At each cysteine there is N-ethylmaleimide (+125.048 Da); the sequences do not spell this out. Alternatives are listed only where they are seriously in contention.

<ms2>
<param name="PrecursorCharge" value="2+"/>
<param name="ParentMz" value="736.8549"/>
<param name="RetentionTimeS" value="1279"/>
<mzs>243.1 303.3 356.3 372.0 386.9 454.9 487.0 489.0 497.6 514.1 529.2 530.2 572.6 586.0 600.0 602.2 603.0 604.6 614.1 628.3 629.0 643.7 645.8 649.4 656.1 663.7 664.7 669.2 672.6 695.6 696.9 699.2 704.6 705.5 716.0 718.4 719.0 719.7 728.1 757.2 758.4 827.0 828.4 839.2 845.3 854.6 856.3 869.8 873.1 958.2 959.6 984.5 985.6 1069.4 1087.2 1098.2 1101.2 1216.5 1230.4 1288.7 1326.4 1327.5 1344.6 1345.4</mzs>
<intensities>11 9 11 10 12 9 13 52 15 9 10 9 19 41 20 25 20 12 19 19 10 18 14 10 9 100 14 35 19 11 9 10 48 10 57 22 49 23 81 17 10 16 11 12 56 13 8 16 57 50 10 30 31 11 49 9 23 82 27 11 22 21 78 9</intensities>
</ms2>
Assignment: KQEEIENLGGCK
Estimated confidence: 99%
Close rivals: none
Modified residues: only the fixed ones | Molecular formula: C61H101N17O23S | Intensity explained: 52% | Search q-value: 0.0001 | Measured neutral mass: 1471.695 Da | Order not shown by the fragments: G9-C11
Ion assignments: 487.0 [a4]; 489.0 [y4]; 602.2 [y5]; 628.3 [b5]; 663.7 [b11++ or y11-H2O++]; 672.6 [y11++]; 699.2 [y6-NH3]; 716.0 [y6]; 728.1 [parent-H2O++]; 757.2 [b6]; 758.4 [b6 13C]; 845.3 [y7]; 958.2 [y8]; 984.5 [b8]; 1069.4 [y9-H2O]; 1087.2 [y9]; 1216.5 [y10]; 1326.4 [b11]; 1327.5 [b11 13C]; 1344.6 [y11]; 1345.4 [y11 13C]

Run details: The protease used was trypsin. MS/MS on Orbitrap Fusion Lumos, fragmentation by CID. Fragment masses are of low resolution, good to about 0.5 m/z.